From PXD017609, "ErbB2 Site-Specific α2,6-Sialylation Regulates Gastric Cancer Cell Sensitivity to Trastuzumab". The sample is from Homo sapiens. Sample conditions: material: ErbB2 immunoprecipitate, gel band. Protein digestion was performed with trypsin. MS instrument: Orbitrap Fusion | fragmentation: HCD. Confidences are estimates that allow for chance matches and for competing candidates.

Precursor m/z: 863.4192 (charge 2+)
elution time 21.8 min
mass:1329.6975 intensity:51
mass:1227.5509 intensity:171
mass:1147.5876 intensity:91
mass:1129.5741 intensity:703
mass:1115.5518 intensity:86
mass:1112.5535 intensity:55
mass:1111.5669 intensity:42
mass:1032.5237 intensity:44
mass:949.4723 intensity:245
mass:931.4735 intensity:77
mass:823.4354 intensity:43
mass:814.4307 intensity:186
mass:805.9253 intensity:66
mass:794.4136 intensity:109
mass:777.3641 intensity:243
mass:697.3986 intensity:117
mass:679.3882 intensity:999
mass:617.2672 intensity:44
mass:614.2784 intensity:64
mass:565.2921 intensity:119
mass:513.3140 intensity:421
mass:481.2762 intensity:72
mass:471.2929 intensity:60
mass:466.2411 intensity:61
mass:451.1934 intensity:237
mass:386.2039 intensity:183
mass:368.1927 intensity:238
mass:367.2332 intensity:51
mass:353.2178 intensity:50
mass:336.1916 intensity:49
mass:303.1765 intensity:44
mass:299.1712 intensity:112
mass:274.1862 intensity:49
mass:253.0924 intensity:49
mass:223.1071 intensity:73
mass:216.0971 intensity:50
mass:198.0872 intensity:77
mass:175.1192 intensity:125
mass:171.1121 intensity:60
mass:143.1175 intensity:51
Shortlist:
1. GLQSLPTHDPS[Phospho]PLQR [0.99]
Modifications: phosphorylation on S11
Molecular formula: C71H117N22O26P
Bond coverage: 8 of 14
Source protein: Receptor tyrosine-protein kinase erbB-2 (ERBB2, P04626)
Taxon: Homo sapiens
Explained peaks:
a2: 143.12
b2: 171.11
y1: 175.12
internal-QS-H2O: 198.09
internal-QS: 216.10
internal-HD: 253.09
b3: 299.17
y2: 303.18
b4-H2O: 368.19
b4: 386.20
internal-PTHD: 451.19
b5-H2O: 481.28
y4: 513.31
y10-H3PO4(2+): 565.29
y10(2+): 614.28
y6: 777.36
y7-H3PO4: 794.41
parent-H3PO4(2+): 814.43
b9: 949.47
y9-H3PO4: 1032.52
b11-H3PO4: 1115.55
y10-H3PO4: 1129.57
y10: 1227.55
y12-H3PO4: 1329.70